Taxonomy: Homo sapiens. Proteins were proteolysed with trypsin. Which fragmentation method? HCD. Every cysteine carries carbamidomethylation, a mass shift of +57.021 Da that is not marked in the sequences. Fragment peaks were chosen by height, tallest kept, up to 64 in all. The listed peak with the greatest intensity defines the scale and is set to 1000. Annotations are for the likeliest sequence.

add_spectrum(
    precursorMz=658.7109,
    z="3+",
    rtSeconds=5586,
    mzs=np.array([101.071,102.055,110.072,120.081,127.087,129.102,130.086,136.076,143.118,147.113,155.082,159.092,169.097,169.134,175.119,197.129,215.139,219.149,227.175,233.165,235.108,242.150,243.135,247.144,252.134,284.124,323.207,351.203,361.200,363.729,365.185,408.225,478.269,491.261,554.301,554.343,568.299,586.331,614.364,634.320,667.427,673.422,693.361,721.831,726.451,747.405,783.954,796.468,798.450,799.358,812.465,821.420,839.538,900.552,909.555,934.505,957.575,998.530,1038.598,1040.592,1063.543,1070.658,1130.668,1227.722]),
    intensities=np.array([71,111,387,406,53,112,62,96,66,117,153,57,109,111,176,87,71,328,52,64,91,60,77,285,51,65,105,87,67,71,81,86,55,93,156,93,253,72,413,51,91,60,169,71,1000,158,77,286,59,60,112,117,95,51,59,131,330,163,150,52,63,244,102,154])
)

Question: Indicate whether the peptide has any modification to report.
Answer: Yes, the peptide bears deamidation on Q16.

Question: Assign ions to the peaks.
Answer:
175.119,y(1)
726.451,y(6)
363.729,y(6) 2+
839.538,y(7)
1130.668,y(10)
1227.722,y(11)
614.364,y(11) 2+
783.954,y(14) 2+
812.465,y(15) 2+
155.082,b(2)
252.134,b(3)
351.203,b(4)
408.225,b(5)
634.320,b(7)
747.405,b(8)
998.530,b(11)
568.299,b(12) 2+
127.087,a(2)
323.207,a(4)
169.134,int PV-CO
197.129,int PV
215.139,int EL-CO
243.135,int EL
284.124,int GPE
102.055,immonium E
110.072,immonium H

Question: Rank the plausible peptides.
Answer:
  PGPVGPELPPGHIPIQ[+0.9840]VIR: 99%

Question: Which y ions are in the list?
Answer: y1, y6, y7, y10, y11, y14 and y15.

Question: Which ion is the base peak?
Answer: The peak at m/z 726.451 is the ion y(6), which here means the last 6 residues (PIQVIR), charge 1+.

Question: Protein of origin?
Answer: BAG family molecular chaperone regulator 3 (BAG3, O95817), residues 325 to 343.